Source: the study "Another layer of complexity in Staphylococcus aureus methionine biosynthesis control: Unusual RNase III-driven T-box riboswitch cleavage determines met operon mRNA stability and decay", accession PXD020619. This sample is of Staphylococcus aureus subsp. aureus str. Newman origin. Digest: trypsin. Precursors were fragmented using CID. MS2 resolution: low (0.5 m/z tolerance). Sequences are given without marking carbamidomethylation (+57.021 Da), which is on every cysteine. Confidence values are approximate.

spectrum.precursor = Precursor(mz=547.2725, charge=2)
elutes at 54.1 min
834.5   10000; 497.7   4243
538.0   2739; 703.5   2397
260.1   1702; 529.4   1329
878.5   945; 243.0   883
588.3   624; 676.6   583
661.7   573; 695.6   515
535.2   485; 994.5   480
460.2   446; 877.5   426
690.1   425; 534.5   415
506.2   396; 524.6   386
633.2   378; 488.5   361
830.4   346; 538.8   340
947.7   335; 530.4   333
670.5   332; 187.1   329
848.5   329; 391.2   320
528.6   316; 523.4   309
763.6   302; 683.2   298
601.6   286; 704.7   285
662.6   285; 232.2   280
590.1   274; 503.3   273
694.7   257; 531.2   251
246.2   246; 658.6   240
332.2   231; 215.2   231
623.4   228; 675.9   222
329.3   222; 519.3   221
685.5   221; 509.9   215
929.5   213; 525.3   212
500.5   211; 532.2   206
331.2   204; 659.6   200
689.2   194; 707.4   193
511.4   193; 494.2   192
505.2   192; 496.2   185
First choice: VCMDQTIVK (firm)
Elemental formula: C45H80N12O15S2; Calculated mass: 1092.5308 Da; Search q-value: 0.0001; Protein match: Alanine racemase (alr, A6QIR5); Residues: 310-318; Protein's organism: Staphylococcus aureus; Stretches of unproven order: Q5-I7, V8-K9
Fragment assignments: 232.2 [a2] | 246.2 [y2] | 260.1 [b2] | 391.2 [b3] | 497.7 [y8(2+)] | 506.2 [b4] | 538.0 [prec-H2O(2+)] | 588.3 [y5] | 703.5 [y6] | 830.4 [b7-H2O] | 834.5 [y7] | 848.5 [b7] | 929.5 [b8-H2O] | 994.5 [y8]